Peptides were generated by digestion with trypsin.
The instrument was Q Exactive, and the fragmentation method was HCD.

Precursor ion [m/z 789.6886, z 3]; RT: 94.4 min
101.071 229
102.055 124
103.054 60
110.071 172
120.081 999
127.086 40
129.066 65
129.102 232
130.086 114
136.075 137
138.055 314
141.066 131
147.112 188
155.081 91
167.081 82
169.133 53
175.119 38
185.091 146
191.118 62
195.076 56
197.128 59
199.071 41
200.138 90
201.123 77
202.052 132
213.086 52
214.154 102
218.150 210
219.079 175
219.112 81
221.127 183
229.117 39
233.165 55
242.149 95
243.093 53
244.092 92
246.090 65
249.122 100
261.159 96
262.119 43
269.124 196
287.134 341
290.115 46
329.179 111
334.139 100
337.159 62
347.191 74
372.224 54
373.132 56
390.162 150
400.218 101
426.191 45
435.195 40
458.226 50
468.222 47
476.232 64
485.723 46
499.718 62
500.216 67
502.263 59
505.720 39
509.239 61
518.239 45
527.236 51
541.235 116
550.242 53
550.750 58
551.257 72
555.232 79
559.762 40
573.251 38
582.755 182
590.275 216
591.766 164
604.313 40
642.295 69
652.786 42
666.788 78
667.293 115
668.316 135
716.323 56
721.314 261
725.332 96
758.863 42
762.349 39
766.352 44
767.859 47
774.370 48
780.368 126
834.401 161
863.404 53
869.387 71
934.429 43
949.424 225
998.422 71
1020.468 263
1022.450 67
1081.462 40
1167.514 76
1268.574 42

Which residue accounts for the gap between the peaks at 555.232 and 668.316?
The match is leucine or isoleucine (L/I): gap 113.084, residue mass 113.084.

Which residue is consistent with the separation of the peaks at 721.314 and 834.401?
They sit 113.087 apart, and that matches leucine or isoleucine (L/I) (residue mass 113.084).

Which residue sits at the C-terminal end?
Lysine, written K.

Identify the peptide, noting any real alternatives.
AM[Oxidation]AQHIGGSETTFADLMNEEAK (99%)

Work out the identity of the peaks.
- 101.07: imm(Q)
- 102.06: imm(E)
- 110.07: imm(H)
- 120.08: imm(F)
- 129.10: y1-H2O
- 130.09: y1-NH3
- 147.11: y1
- 155.08: b2-CH4SO
- 191.12: int. FA-CO
- 200.14: y2-H2O
- 201.12: y2-NH3
- 218.15: y2
- 219.08: b2
- 219.11: int. FA
- 221.13: int. TF-CO
- 229.12: int. DL
- 244.09: int. NE
- 246.09: int. MN
- 249.12: int. TF
- 262.12: a3
- 290.12: b3
- 329.18: y3-H2O
- 334.14: int. FAD
- 337.16: int. AQH
- 347.19: y3
- 373.13: int. NEE
- 426.19: b9-H2O++
- 435.20: b9++
- 458.23: y4-H2O
- 476.23: y4
- 499.72: b10++
- 500.22: b10++ iso1
- 527.24: a5
- 541.24: b11-H2O++
- 550.24: b11++
- 555.23: b5
- 573.25: y5-NH3
- 590.28: y5
- 591.77: b12-H2O++
- 604.31: b6-CH4SO
- 668.32: b6
- 721.31: y6
- 725.33: b7
- 834.40: y7
- 869.39: b9
- 934.43: b10-CH4SO
- 949.42: y8
- 998.42: b10
- 1020.47: y9
- 1081.46: b11-H2O
- 1268.57: y11

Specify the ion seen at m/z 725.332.
m/z 725.332: b7, the first 7 residues (AMAQHIG), charge 1+.